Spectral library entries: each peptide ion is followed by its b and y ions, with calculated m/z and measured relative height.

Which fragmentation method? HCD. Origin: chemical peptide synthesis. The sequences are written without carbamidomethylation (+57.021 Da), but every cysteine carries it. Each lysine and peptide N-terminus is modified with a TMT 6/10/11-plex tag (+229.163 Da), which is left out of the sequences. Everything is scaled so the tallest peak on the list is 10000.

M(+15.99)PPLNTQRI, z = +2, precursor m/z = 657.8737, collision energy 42
mz[938.5418]=10000 "y8"
mz[377.2056]=5601 "b1"
mz[841.4890]=2700 "y7"
mz[798.4381]=2500 "b5"
mz[469.7745]=2100 "y8++"
mz[631.3522]=1500 "y5"
mz[416.2616]=1100 "y3"
mz[744.4363]=800 "y6"
mz[288.2030]=700 "y2"
mz[421.2481]=700 "y7++"
mz[517.3093]=700 "y4"
mz[684.3952]=700 "b4"
mz[571.3112]=400 "b3"
mz[474.2584]=300 "b2"
mz[132.1019]=200 "y1"

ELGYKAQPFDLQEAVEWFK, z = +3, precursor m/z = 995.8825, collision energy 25
mz[804.4453]=10000 "b10++"
mz[624.8713]=5884 "b7++"
mz[1074.5907]=5293 "b15++"
mz[1139.1119]=5293 "b16++"
mz[838.4661]=4707 "y4"
mz[1025.0565]=4707 "b14++"
mz[709.4235]=4119 "y3"
mz[989.5380]=3530 "b13++"
mz[925.0167]=2942 "b12++"
mz[1378.7568]=2942 "y9"
mz[376.2757]=2354 "y1"
mz[523.3442]=2354 "y2"
mz[1008.5716]=2354 "y6"
mz[746.9318]=1765 "b9++"
mz[860.9874]=1765 "b11++"
mz[937.5345]=1765 "y5"
mz[1232.1516]=1765 "b17++"
mz[1248.7352]=1765 "b7"
mz[869.4561]=1177 "y12++"
mz[1137.6141]=1177 "y7"
mz[1265.6727]=1177 "y8"
mz[1305.6859]=1177 "b18++"
mz[1737.9049]=1177 "y12"
mz[525.3234]=588 "b5++"
mz[1257.6753]=588 "y17++"

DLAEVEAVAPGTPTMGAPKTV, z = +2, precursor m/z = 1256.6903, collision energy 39
mz[673.4446]=10000 "y4"
mz[658.3609]=8701 "b4"
mz[886.4719]=6499 "b6"
mz[957.5090]=6401 "b7"
mz[345.1971]=3999 "b1"
mz[757.4293]=3899 "b5"
mz[529.3184]=3701 "b3"
mz[458.2812]=2900 "b2"
mz[1056.5775]=2900 "b8"
mz[1130.6440]=1801 "y9"
mz[801.5032]=1700 "y6"
mz[1127.6146]=1700 "b9"
mz[1385.7660]=1400 "y12"
mz[744.4817]=1200 "y5"
mz[932.5436]=800 "y7"
mz[1456.8031]=500 "y13"
mz[576.3918]=400 "y3"
mz[1288.7133]=300 "y11"
mz[1033.5913]=200 "y8"
mz[1231.6918]=200 "y10"
mz[1555.8716]=100 "y14"